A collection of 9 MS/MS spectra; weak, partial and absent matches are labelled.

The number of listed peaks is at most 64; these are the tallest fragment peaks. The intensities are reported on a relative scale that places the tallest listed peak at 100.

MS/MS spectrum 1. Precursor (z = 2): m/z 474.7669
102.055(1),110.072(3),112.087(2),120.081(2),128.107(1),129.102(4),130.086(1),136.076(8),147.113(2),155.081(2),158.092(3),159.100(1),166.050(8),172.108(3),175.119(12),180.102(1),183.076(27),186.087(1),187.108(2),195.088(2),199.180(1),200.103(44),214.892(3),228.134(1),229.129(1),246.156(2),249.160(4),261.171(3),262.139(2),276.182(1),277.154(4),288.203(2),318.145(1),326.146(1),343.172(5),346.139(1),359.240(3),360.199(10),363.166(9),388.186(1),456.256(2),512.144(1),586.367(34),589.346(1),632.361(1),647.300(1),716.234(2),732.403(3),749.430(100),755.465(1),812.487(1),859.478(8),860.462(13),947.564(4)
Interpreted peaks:
- 175.119: y1 +R
- 246.156: y2 +A
- 360.199: y3 +N
- 586.367: y5 +LI
- 749.430: y6 +Y
- 200.103: b2 +AQ
- 363.166: b3 +Y
- 158.092: y1-NH3
- 229.129: y2-NH3
- 343.172: y3-NH3
- 456.256: y4-NH3
- 732.403: y6-NH3
- 860.462: y7-NH3
- 183.076: b2-NH3
- 346.139: b3-NH3
- 172.108: a2
- 186.087: int(NA)
- 228.134: int(IN)
- 249.160: int(YL-CO)
- 277.154: int(YL)
- 112.087: imm(R-NH3)
- 136.076: imm(Y)
Candidate: AQYLINAR
Probability correct: 99%
Explained intensity: 81%; Neutral mass: 947.519 Da; Termini: one end was not made by the enzyme

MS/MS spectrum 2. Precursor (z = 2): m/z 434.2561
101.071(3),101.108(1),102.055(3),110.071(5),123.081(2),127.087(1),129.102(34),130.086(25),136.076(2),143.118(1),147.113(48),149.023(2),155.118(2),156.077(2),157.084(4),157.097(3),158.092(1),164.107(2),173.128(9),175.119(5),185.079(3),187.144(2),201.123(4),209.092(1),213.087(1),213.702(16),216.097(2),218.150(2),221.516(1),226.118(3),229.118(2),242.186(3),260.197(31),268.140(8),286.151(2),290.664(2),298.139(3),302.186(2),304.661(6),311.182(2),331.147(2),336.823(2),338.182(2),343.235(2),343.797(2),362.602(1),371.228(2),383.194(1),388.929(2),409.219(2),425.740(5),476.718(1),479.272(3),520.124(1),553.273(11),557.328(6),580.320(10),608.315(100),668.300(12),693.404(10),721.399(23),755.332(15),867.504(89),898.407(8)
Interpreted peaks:
- 147.113: y1 +K
- 260.197: y2 +I
- 557.328: y5 +PAE
- 311.182: b2 +(+26)-QR
- 479.272: b4 +PA
- 608.315: b5 +E
- 304.661: b5(2+)
- 721.399: b6 +I
- 129.102: y1-H2O
- 130.086: y1-NH3
- 242.186: y2-H2O
- 371.228: y3-H2O
- 127.087: a1
- 580.320: a5
- 693.404: a6
- 425.740: p-NH3(2+)
- 867.504: p
- 298.139: int(PAE)
- 101.071: imm(Q)
- 101.108: imm(K)
- 102.055: imm(E)
Candidate: (+26)-QRPAEIK
Probability correct: 85%
Explained intensity: 72%; From protein: Keratin, type I cytoskeletal 14 (KRT14, P02533); Residues: 154-160; Organism: Homo sapiens; Neutral mass: 866.498 Da

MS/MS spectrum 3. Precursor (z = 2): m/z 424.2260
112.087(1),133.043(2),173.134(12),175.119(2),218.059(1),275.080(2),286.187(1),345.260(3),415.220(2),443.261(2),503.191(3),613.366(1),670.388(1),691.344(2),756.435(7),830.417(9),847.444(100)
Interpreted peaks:
- 175.119: y1 +R
- 345.260: y2 +K(me3)
- 218.059: b2 +C(cam)G
- 275.080: b3 +G
- 503.191: b5 +ID
- 443.261: y3-NH3
- 613.366: y5-NH3
- 670.388: y6-NH3
- 133.043: a1
- 415.220: p-H2O(2+)
- 847.444: p
- 112.087: imm(R-NH3)
Candidate: C(cam)GGIDK(me3)R
Probability correct: 40%
Neutral mass: 846.437 Da

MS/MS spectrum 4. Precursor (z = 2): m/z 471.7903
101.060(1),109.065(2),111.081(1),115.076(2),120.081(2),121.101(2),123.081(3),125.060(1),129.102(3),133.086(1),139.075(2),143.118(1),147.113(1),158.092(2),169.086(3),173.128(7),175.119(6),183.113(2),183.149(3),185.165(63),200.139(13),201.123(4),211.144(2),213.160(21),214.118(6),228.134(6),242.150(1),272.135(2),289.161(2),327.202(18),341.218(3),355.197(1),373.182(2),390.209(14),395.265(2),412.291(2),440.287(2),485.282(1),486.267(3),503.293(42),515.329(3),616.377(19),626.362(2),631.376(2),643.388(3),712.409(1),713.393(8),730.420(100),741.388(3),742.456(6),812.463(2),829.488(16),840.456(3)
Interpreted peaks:
- 175.119: y1 +R
- 289.161: y2 +N
- 390.209: y3 +T
- 503.293: y4 +L
- 616.377: y5 +I
- 730.420: y6 +N
- 829.488: y7 +V
- 213.160: b2 +IV
- 327.202: b3 +N
- 440.287: b4 +I
- 158.092: y1-NH3
- 272.135: y2-NH3
- 373.182: y3-NH3
- 485.282: y4-H2O
- 486.267: y4-NH3
- 712.409: y6-H2O
- 713.393: y6-NH3
- 812.463: y7-NH3
- 185.165: a2
- 412.291: a4
- 200.139: int(NI-CO)
- 214.118: int(VN)
- 228.134: int(NI)
- 341.218: int(NIL)
Candidate: IVNILTNR
Probability correct: 99%
Explained intensity: 84%; From protein: Annexin A2 (ANXA2, P07355); Residues: 56-63; Organism: Homo sapiens; Neutral mass: 941.566 Da; Termini: one end was not made by the enzyme

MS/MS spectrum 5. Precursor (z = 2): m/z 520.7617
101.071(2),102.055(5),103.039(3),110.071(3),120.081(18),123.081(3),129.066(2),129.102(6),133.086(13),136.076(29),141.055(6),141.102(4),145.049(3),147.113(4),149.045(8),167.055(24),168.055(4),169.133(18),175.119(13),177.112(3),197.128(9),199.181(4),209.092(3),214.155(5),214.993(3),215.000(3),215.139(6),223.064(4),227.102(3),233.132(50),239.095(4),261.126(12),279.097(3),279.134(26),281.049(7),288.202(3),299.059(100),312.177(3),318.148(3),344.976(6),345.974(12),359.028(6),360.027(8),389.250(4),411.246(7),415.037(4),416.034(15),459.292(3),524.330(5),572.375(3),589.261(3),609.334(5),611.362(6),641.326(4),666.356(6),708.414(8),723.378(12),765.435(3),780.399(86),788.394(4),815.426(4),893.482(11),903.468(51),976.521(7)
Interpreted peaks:
- 175.119: y1 +R
- 288.202: y2 +I
- 389.250: y3 +T
- 609.334: y5 +GY
- 666.356: y6 +G
- 723.378: y7 +G
- 780.399: y8 +G
- 893.482: y9 +L
- 261.126: b2 +M(ox)L
- 318.148: b3 +G
- 197.128: b2-CH4SO
- 233.132: a2
- 136.076: imm(Y)
Candidate: M(ox)LGGGGYTIR
Probability correct: 99%
Explained intensity: 34%; Neutral mass: 1039.509 Da; Termini: one end was not made by the enzyme

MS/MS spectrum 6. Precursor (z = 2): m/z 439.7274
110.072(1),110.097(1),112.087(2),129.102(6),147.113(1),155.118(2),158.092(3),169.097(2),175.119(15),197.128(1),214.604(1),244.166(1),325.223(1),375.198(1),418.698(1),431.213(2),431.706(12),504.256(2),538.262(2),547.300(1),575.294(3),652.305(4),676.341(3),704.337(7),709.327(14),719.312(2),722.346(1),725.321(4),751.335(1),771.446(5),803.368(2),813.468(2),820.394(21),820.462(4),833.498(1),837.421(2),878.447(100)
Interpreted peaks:
- 175.119: y1 +R
- 375.198: y3 +AE
- 722.346: y6 +AEF
- 504.256: b4
- 575.294: b5 +A
- 704.337: b6 +E
- 158.092: y1-NH3
- 547.300: a5
- 676.341: a6
- 431.213: p-NH3(2+)
- 878.447: p
- 112.087: imm(R-NH3)
Candidate: RAEFAER
Probability correct: 45%
Neutral mass: 877.440 Da

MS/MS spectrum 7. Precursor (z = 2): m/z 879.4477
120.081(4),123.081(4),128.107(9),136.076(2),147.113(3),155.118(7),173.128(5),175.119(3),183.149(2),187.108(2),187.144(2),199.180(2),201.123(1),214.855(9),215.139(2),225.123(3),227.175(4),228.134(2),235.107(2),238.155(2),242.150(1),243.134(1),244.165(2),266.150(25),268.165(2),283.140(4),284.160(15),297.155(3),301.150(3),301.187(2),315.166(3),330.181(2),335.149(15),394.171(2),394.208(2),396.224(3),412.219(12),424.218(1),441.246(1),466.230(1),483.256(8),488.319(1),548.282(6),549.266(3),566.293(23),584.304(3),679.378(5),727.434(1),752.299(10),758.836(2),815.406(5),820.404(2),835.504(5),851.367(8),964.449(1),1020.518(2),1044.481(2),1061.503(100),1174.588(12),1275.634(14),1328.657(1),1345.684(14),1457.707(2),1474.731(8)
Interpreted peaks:
- 175.119: y1 +R
- 335.149: y2 +C(cam)
- 752.299: y6
- 851.367: y7 +V
- 964.449: y8 +I
- 1061.503: y9 +P
- 1174.588: y10 +L
- 1275.634: y11 +T
- 1474.731: y13 +QA
- 284.160: b2 +(ac)-LQ
- 412.219: b3 +Q
- 483.256: b4 +A
- 584.304: b5 +T
- 1044.481: y9-NH3
- 1328.657: y12-H2O
- 1457.707: y13-NH3
- 266.150: b2-H2O
- 394.208: b3-H2O
- 466.230: b4-NH3
- 566.293: b5-H2O
- 679.378: b6-H2O
- 128.107: a1
- 187.108: int(VS)
- 187.144: int(TL-CO)
- 215.139: int(TL)
- 283.140: int(QAT-H2O)
- 301.150: int(QAT)
Candidate: (ac)-LQQATLPIVSNTDC(cam)R
Probability correct: 80%
Neutral mass: 1756.881 Da

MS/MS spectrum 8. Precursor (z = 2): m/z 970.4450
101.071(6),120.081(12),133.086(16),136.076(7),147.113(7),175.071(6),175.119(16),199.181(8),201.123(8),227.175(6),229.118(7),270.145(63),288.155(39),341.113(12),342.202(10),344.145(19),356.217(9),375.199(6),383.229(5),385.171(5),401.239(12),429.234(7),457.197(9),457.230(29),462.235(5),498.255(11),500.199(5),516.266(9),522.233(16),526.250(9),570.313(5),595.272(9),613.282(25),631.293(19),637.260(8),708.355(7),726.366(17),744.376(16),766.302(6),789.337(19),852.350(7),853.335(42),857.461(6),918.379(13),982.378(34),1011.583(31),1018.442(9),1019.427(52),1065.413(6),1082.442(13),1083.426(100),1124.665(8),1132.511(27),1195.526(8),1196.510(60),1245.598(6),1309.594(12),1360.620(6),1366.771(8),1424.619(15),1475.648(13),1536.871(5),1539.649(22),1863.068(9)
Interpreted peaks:
- 175.119: y1 +R
- 375.199: y3 +AQ(deam)
- 522.233: y4 +M(ox)
- 637.260: y5 +D
- 766.302: y6 +E
- 853.335: y7 +S
- 982.378: y8 +E
- 1083.426: y9 +T
- 1196.510: y10 +L
- 1309.594: y11 +L
- 1424.619: y12 +D
- 1539.649: y13 +D
- 175.071: b2 +SS
- 288.155: b3 +L
- 401.239: b4 +L
- 516.266: b5 +D
- 631.293: b6 +D
- 744.376: b7 +L
- 857.461: b8 +L
- 789.337: y7-CH4SO
- 918.379: y8-CH4SO
- 1019.427: y9-CH4SO
- 1065.413: y9-H2O
- 1132.511: y10-CH4SO
- 1245.598: y11-CH4SO
- 1360.620: y12-CH4SO
- 1475.648: y13-CH4SO
- 270.145: b3-H2O
- 383.229: b4-H2O
- 498.255: b5-H2O
- 613.282: b6-H2O
- 726.366: b7-H2O
- 199.181: int(LL-CO)
- 201.123: int(SL)
- 227.175: int(LL)
- 229.118: int(LD)
- 342.202: int(LLD)
- 344.145: int(LDD)
- 429.234: int(SLLD)
- 457.230: int(LLDD)
Candidate: SSLLDDLLTESEDM(ox)AQ(deam)R
Probability correct: 98%
Explained intensity: 79%; From protein: Dynamin-1-like protein (DNM1L, O00429); Residues: 693-709; Organism: Homo sapiens; Neutral mass: 1938.875 Da

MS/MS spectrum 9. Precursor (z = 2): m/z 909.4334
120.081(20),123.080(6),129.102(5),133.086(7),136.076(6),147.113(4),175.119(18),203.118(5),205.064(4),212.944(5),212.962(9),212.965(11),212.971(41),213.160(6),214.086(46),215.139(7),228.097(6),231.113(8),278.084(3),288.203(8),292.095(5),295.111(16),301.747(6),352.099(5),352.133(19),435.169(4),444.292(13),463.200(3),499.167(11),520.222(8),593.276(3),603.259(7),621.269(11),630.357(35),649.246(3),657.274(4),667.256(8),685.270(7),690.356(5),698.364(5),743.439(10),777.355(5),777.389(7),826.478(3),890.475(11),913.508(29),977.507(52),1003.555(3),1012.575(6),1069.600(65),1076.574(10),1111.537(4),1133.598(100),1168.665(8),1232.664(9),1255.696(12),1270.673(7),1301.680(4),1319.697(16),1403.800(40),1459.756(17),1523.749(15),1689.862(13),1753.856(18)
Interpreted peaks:
- 175.119: y1 +R
- 288.203: y2 +L
- 444.292: y4 +GV
- 630.357: y6 +GE
- 743.439: y7 +I
- 890.475: y8 +M(ox)
- 977.507: y9 +S
- 1076.574: y10 +V
- 1133.598: y11 +G
- 1232.664: y12 +V
- 1319.697: y13 +S
- 499.167: b4
- 685.270: b6 +SV
- 826.478: y8-CH4SO
- 913.508: y9-CH4SO
- 1012.575: y10-CH4SO
- 1069.600: y11-CH4SO
- 1168.665: y12-CH4SO
- 1255.696: y13-CH4SO
- 1301.680: y13-H2O
- 667.256: b6-H2O
- 657.274: a6
- 352.099: int(MGM(diox))
- 120.081: imm(F)
Candidate: FMGM(diox)SVGVSM(ox)IGEGVLR
Probability correct: 80%
Competing matches: FM(diox)GMSVGVSM(ox)IGEGVLR (confidence 10%)
Positional isomers that this scan does not fully resolve.
From protein: Oxysterol-binding protein-related protein 10 (OSBPL10, Q9BXB5); Residues: 563-579; Organism: Homo sapiens; Neutral mass: 1816.852 Da

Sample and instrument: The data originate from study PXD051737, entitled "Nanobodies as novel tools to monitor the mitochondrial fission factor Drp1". Taxon: Homo sapiens. Protein digestion was performed with trypsin. The mass spectrometer used for acquisition was Q Exactive HF. Charge deconvolution was applied to those fragments whose charge was readable.